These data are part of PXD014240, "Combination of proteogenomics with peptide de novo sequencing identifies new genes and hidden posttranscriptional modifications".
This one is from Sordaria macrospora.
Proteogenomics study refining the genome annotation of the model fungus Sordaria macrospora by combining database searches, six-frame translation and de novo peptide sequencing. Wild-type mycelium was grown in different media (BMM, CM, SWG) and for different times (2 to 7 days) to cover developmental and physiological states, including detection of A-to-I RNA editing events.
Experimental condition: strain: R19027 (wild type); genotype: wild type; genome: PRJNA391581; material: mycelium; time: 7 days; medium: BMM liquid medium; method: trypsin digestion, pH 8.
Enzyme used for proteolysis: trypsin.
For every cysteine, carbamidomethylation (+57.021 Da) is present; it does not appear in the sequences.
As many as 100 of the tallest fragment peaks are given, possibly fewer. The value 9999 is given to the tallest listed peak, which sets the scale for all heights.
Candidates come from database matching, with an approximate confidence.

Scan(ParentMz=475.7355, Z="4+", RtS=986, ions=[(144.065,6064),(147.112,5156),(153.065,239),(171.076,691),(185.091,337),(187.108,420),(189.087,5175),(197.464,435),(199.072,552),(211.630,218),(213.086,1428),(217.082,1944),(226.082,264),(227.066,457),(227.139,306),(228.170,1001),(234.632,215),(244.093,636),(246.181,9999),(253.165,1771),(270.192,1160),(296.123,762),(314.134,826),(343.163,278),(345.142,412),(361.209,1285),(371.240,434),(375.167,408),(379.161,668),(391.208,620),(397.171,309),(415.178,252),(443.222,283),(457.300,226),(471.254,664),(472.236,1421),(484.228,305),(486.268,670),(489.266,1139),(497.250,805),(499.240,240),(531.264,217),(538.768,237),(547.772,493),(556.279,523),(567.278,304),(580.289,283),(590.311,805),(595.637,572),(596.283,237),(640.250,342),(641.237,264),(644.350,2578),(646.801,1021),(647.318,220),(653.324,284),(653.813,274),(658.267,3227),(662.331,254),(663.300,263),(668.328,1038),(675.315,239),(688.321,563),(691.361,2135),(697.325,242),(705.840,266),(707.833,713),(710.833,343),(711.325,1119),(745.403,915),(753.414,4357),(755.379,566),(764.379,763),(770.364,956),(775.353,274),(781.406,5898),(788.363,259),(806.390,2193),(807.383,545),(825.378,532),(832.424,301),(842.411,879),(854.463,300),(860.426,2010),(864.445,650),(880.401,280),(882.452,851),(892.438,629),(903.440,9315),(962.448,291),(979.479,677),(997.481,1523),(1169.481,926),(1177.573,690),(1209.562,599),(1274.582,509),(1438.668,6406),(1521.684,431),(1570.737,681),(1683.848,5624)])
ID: DTLRPYNHPDTTQDVK
Certainty: 99%
Other contenders: none in contention
Formula: C81H126N24O29 | Theoretical neutral mass: 1898.9123 Da | Error: +0.3 ppm | Explained intensity: 58% | Backbone bonds with an ion: 13 of 15 | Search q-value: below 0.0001 | Protein match: D-3-phosphoglycerate dehydrogenase (SMACR_01573, A0A8S9A2F5) | Protein positions: 58-73 | Protein's organism: Sordaria macrospora | Measured neutral mass: 1898.913 Da
Labelled peaks: y_1+ at 147.112, int(PD-CO) at 185.091, a_2+ at 189.087, b_2-H2O+ at 199.072, int(PD) at 213.086, b_2+ at 217.082, y_2-H2O+ at 228.170, b_4-H2O++ at 234.632, int(QD) at 244.093, y_2+ at 246.181, int(LR) at 270.192, int(PDT-H2O) at 296.123, int(PDT) at 314.134, int(QDV) at 343.163, int(TQD) at 345.142, y_3+ at 361.209, int(TLR) at 371.240, int(PYN) at 375.167, y_8-H2O++ at 443.222, y_4-H2O+ at 471.254, y_4-NH3+ at 472.236, b_4+ at 486.268, y_4+ at 489.266, b_8++ at 499.240, int(RPYN) at 531.264, b_9-H2O++ at 538.768, b_9++ at 547.772, y_5+ at 590.311, y_15+++ at 595.637, b_10-H2O++ at 596.283, b_11-H2O++ at 646.801, int(PDTTQD) at 658.267, y_6+ at 691.361, b_12-H2O++ at 697.325, y_12++ at 707.833, b_13++ at 770.364, y_7+ at 806.390, a_7+ at 832.424, b_7+ at 860.426, y_8+ at 903.440, b_8-H2O+ at 979.479, b_8+ at 997.481, b_10+ at 1209.562, y_13+ at 1570.737, y_14+ at 1683.848